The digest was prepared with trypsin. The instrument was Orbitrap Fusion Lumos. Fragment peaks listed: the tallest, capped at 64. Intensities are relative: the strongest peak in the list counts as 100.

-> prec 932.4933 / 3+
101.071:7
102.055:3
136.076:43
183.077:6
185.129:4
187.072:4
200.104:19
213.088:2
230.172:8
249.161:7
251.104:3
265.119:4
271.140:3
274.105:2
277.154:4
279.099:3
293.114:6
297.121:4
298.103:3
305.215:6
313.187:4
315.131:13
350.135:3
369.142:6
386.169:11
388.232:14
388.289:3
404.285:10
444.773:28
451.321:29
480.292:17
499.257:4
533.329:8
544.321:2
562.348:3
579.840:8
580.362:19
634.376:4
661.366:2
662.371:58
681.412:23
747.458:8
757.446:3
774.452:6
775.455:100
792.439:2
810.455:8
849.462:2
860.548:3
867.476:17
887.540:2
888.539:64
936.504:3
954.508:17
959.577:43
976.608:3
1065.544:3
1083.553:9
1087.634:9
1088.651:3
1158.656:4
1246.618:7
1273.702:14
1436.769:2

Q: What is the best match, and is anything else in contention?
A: [TMTpro]-VEEILAQADYLYESGETEK[TMTpro]
Probability correct: 99%
Not ruled out: none close

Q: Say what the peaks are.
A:
- 451.321: y1
- 580.362: y2
- 681.412: y3
- 810.455: y4
- 867.476: y5
- 954.508: y6
- 1083.553: y7
- 1246.618: y8
- 404.285: b1
- 533.329: b2
- 662.371: b3
- 775.455: b4
- 888.539: b5
- 959.577: b6
- 1087.634: b7
- 1273.702: b9
- 1436.769: b10
- 792.439: y4-H2O
- 849.462: y5-H2O
- 936.504: y6-H2O
- 1065.544: y7-H2O
- 757.446: b4-H2O
- 634.376: a3
- 747.458: a4
- 860.548: a5
- 185.129: int LA
- 187.072: int AD
- 200.104: int AQ
- 249.161: int YL-CO
- 251.104: int DY-CO
- 265.119: int YE-CO
- 271.140: int AQA
- 274.105: int ESG
- 277.154: int YL
- 279.099: int DY
- 293.114: int YE
- 313.187: int LAQ
- 315.131: int QAD
- 350.135: int ADY
- 386.169: int AQAD
- 101.071: immonium Q
- 102.055: immonium E
- 136.076: immonium Y
- 305.215: intact tag

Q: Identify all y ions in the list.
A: y1, y2, y3, y4, y5, y6, y7 and y8.

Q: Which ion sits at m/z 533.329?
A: That's b2 at m/z 533.329, in other words the first 2 residues (VE), charge 1+.